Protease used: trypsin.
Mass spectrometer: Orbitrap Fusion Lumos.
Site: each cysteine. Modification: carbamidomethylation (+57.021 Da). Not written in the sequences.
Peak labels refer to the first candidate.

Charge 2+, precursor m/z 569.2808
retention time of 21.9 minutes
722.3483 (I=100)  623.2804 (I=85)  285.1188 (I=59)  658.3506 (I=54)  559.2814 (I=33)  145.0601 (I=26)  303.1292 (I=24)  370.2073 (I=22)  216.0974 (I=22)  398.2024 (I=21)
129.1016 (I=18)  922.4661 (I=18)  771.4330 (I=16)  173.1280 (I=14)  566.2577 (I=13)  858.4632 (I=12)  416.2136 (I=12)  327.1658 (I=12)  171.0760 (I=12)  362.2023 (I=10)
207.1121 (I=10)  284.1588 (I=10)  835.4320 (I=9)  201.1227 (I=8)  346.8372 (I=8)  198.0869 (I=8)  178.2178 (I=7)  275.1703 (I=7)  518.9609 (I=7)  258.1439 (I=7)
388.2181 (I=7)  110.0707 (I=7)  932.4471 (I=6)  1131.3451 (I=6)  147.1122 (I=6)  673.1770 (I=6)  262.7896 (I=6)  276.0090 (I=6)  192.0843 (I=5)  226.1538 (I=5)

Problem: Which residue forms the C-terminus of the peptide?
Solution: Lysine (K)

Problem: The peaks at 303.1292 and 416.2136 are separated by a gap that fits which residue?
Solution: gap=113.0844; residue=leucine or isoleucine (L/I); residue mass=113.0841

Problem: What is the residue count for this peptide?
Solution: Its length is 12 residues.

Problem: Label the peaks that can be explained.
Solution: 722.3483 [y7], 623.2804 [y6], 285.1188 [b4-H2O], 658.3506 [y7-CH4SO], 559.2814 [y6-CH4SO], 145.0601 [b2], 303.1292 [b4], 216.0974 [b3], 398.2024 [b5-H2O], 129.1016 [y1-H2O], 922.4661 [y9], 771.4330 [y8-CH4SO], 173.1280 [int. SI-CO], 566.2577 [y5], 858.4632 [y9-CH4SO], 416.2136 [b5], 362.2023 [y3], 835.4320 [y8], 201.1227 [int. SI], 198.0869 [b3-H2O], 275.1703 [y2], 258.1439 [y2-NH3], 388.2181 [a5], 147.1122 [y1]

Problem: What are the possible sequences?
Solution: {"SGASIVGGM[Oxidation]SQK": "near certain, 99%"}

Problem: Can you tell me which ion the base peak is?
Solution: The signal at m/z 722.3483 corresponds to y7, namely the last 7 residues (VGGMSQK), charge 1+.

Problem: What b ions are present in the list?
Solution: b2, b3, b4 and b5.